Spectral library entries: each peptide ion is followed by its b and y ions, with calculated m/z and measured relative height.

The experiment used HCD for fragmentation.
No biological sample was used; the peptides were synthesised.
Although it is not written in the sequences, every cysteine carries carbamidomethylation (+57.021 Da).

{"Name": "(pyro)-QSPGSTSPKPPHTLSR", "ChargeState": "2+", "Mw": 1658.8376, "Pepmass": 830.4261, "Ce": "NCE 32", "msms": {"175.119": [6.0, "y1"],"262.151": [4.0, "y2"],"296.124": [2.0, "b3"],"353.146": [9.0, "b4"],"375.235": [3.0, "y3"],"440.178": [8.0, "b5"],"468.275": [3.0, "y8++"],"476.283": [6.0, "y4"],"516.801": [7.0, "y9++"],"560.317": [9.0, "y10++"],"610.841": [5.0, "y11++"],"613.342": [3.0, "y5"],"654.357": [4.0, "y12++"],"710.394": [13.0, "y6"],"731.394": [22.0, "y14++"],"807.447": [100.0, "y7"],"935.542": [5.0, "y8"],"950.458": [3.0, "b10"],"1032.595": [40.0, "y9"],"1119.627": [13.0, "y10"],"1184.569": [2.0, "b12"],"1220.675": [5.0, "y11"],"1364.728": [2.0, "y13"],"1485.733": [2.0, "b15"]}}

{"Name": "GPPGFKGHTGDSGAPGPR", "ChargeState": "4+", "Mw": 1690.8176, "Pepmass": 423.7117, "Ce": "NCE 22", "msms": {"155.081": [11.0, "b2"],"175.119": [1.0, "y1"],"213.627": [100.0, "y4++"],"249.145": [2.0, "y5++"],"272.172": [6.0, "y2"],"329.193": [19.0, "y3"],"399.188": [2.0, "b13+++"],"426.246": [71.0, "y4"],"456.224": [1.0, "b5"],"513.255": [11.0, "y16+++"],"526.249": [3.0, "y11++"],"569.767": [4.0, "b12++"],"598.278": [73.0, "b13++"],"633.797": [43.0, "b14++"]}}

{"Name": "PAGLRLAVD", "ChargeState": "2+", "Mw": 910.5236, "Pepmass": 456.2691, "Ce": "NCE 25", "msms": {"134.045": [23.0, "y1"],"169.097": [44.0, "b2"],"226.119": [5.0, "b3"],"233.113": [19.0, "y2"],"339.203": [4.0, "b4"],"340.216": [47.0, "b7++"],"389.750": [100.0, "b8++"],"495.304": [4.0, "b5"],"573.336": [7.0, "y5"],"608.388": [4.0, "b6"],"679.425": [38.0, "b7"],"686.420": [5.0, "y6"],"743.441": [92.0, "y7"],"778.493": [19.0, "b8"],"814.478": [75.0, "y8"]}}

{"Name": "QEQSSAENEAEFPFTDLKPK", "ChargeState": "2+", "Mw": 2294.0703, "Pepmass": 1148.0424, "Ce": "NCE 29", "msms": {"147.113": [6.1, "y1"],"244.166": [75.5, "y2"],"258.108": [18.4, "b2"],"372.261": [22.4, "y3"],"386.167": [22.4, "b3"],"473.199": [8.2, "b4"],"485.345": [38.8, "y4"],"560.231": [2.0, "b5"],"600.372": [16.3, "y5"],"631.268": [6.1, "b6"],"701.419": [12.2, "y6"],"760.311": [8.2, "b7"],"768.391": [4.1, "y13++"],"848.488": [4.1, "y7"],"874.354": [4.1, "b8"],"945.540": [100.0, "y8"],"955.463": [4.1, "y17++"],"1003.396": [6.1, "b9"],"1019.492": [10.2, "y18++"],"1074.433": [4.1, "b10"],"1084.013": [2.0, "y19++"],"1092.609": [53.1, "y9"],"1221.651": [16.3, "y10"],"1292.688": [34.7, "y11"],"1350.544": [8.2, "b12"],"1421.731": [14.3, "y12"],"1535.774": [28.6, "y13"],"1664.817": [14.3, "y14"],"1735.854": [12.2, "y15"],"1822.886": [4.1, "y16"],"1909.918": [6.1, "y17"]}}

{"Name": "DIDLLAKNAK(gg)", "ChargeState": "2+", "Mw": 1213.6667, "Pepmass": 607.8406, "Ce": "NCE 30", "msms": {"229.118": [44.0, "b2"],"261.156": [22.0, "y1"],"332.193": [12.0, "y2"],"344.145": [100.0, "b3"],"379.730": [2.0, "y6++"],"385.226": [4.0, "b7++"],"436.272": [2.0, "y7++"],"446.236": [14.0, "y3"],"457.229": [36.0, "b4"],"493.785": [5.0, "y8++"],"550.327": [6.0, "y9++"],"570.313": [9.0, "b5"],"574.331": [24.0, "y4"],"641.350": [4.0, "b6"],"645.368": [75.0, "y5"],"758.452": [52.0, "y6"],"871.536": [14.0, "y7"],"883.488": [3.0, "b8"],"954.525": [6.0, "b9"],"986.563": [31.0, "y8"]}}

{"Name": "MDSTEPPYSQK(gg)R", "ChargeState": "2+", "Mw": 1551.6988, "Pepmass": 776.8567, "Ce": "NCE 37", "msms": {"175.119": [5.0, "y1"],"247.075": [16.0, "b2"],"334.107": [5.0, "b3"],"417.257": [3.0, "y2"],"446.735": [15.0, "y6++"],"495.262": [34.0, "y7++"],"545.315": [3.0, "y3"],"632.347": [13.0, "y4"],"795.411": [13.0, "y5"],"892.464": [43.0, "y6"],"989.516": [100.0, "y7"],"1118.559": [6.0, "y8"],"1219.607": [2.0, "y9"],"1306.639": [3.0, "y10"]}}

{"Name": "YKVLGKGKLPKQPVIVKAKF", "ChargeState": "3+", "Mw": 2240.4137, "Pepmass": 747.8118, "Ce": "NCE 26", "msms": {"166.086": [3.0, "y1"],"292.166": [14.0, "b2"],"294.181": [7.0, "y2"],"365.218": [5.0, "y3"],"391.234": [12.0, "b3"],"451.297": [5.0, "y8++"],"494.321": [2.0, "b9++"],"504.318": [5.0, "b4"],"542.847": [2.0, "b10++"],"606.895": [5.0, "b11++"],"627.900": [4.0, "y11++"],"670.924": [31.0, "b12++"],"705.466": [3.0, "y6"],"748.490": [100.0, "y13++"],"768.985": [2.0, "b14++"],"777.000": [7.0, "y14++"],"825.527": [3.0, "b15++"],"841.048": [2.0, "y15++"],"869.559": [16.0, "y16++"],"874.551": [3.0, "b8"],"875.061": [5.0, "b16++"],"901.587": [22.0, "y8"],"926.101": [18.0, "y17++"],"939.109": [5.0, "b17++"],"974.627": [11.0, "b18++"],"975.635": [21.0, "y18++"],"987.635": [6.0, "b9"],"1340.841": [3.0, "b12"]}}

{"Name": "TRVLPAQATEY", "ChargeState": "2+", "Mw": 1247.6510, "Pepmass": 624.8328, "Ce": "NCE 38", "msms": {"182.081": [45.0, "y1"],"258.156": [13.0, "b2"],"284.184": [36.0, "b5++"],"311.124": [3.0, "y2"],"319.703": [19.0, "b6++"],"357.224": [12.0, "b3"],"383.732": [19.0, "b7++"],"412.171": [4.0, "y3"],"419.251": [6.0, "b8++"],"470.309": [100.0, "b4"],"567.361": [4.0, "b5"],"638.398": [89.0, "b6"],"766.457": [65.0, "b7"],"837.494": [28.0, "b8"],"938.542": [16.0, "b9"],"1067.584": [15.0, "b10"]}}

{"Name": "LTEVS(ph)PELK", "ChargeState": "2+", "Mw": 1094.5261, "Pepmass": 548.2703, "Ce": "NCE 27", "msms": {"147.113": [24.0, "y1"],"215.139": [100.0, "b2"],"260.197": [20.0, "y2"],"344.182": [16.0, "b3"],"441.204": [8.0, "y7++"],"443.250": [7.0, "b4"],"486.292": [53.0, "y4"],"491.728": [48.0, "y8++"],"653.291": [41.0, "y5"],"752.359": [51.0, "y6"],"881.402": [82.0, "y7"],"982.449": [85.0, "y8"]}}